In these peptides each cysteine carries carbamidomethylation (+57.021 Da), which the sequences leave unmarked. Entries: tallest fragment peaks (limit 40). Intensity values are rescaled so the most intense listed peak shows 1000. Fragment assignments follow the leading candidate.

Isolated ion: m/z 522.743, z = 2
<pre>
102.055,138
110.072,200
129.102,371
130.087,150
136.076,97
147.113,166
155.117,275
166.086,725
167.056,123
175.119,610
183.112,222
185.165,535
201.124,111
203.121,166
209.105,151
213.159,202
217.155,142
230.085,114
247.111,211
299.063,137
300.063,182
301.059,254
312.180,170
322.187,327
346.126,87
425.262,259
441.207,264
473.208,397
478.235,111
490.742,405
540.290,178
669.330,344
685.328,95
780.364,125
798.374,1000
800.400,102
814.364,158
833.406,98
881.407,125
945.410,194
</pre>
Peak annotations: immonium E at 102.055, immonium H at 110.072, y1 at 175.119, b2-CH4SO at 183.112, b2 at 247.111, y2 at 312.180, y3 at 425.262, y7-CH4SO^2 at 441.207, y7^2 at 473.208, parent-CH4SO^2 at 490.742, y4 at 540.290, y5 at 669.330, y6-H2O at 780.364, y6 at 798.374, y7-CH4SO at 881.407, y7 at 945.410
ID: VM[Oxidation]EEDLHR, probability 99%
Modified residues: oxidation on M2
Theoretical neutral mass: 1043.4706 Da
Explained intensity: 50%
Precursor neutral mass: 1043.471 Da

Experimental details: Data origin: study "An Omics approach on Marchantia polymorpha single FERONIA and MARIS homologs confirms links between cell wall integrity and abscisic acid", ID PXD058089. The material is from Marchantia polymorpha. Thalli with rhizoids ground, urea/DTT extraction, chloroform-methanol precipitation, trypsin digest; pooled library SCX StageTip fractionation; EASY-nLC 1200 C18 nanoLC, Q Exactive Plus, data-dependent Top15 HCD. Sample conditions: run type: fraction series; material: thallus with rhizoids; pooled conditions: Tak-1, Tak-2, Mpfer-1, Mpmri-1; extract: strong cation exchange fractionation; fraction: SCX fraction 7. Enzyme used for proteolysis: trypsin. Instrument: Q Exactive Plus, HCD.